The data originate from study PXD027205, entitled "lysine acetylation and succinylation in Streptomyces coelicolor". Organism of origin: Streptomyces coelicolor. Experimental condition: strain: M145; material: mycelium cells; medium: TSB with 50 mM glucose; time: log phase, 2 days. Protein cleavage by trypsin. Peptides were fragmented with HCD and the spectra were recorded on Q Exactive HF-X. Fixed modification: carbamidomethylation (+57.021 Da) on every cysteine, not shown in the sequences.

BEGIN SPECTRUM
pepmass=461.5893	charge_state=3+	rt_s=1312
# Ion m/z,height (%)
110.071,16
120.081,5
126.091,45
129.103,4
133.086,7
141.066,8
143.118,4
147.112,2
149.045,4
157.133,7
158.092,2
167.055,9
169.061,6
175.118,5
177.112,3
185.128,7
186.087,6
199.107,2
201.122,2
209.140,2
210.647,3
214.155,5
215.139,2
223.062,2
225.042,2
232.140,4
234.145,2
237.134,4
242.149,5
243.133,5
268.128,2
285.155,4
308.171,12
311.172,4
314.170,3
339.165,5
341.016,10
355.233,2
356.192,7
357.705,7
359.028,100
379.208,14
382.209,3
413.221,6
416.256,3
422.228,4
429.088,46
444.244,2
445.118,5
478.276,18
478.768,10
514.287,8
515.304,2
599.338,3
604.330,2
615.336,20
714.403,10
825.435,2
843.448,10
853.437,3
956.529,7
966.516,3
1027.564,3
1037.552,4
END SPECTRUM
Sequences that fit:
* ANK[Acetyl]ALEVHVFGR (prob. 99%)
Mods: acetylation on K3; Cleavages seen: 10 of 11; Protein match: ferredoxin--NADP(+) reductase (SCO0681, Q9RK35); Location: 187-198; Precursor neutral mass: 1381.746 Da; Residues the ladder does not order: A1-N2
Matched peaks:
m/z 175.118: y1
m/z 232.140: y2
m/z 379.208: y3
m/z 478.276: y4
m/z 615.336: y5
m/z 308.171: y5²⁺
m/z 714.403: y6
m/z 357.705: y6²⁺
m/z 843.448: y7
m/z 422.228: y7²⁺
m/z 956.529: y8
m/z 478.768: y8²⁺
m/z 1027.564: y9
m/z 514.287: y9²⁺
m/z 599.338: y10²⁺
m/z 186.087: b2
m/z 356.192: b3
m/z 825.435: y7-H2O
m/z 413.221: y7-H2O²⁺
m/z 169.061: b2-NH3
m/z 339.165: b3-NH3
m/z 444.244: b8-H2O²⁺
m/z 158.092: a2
m/z 314.170: internal ALE
m/z 355.233: internal K[Acetyl]AL
m/z 110.071: immonium H
m/z 120.081: immonium F
m/z 126.091: immonium K(ac)-NH3
m/z 143.118: immonium K(ac)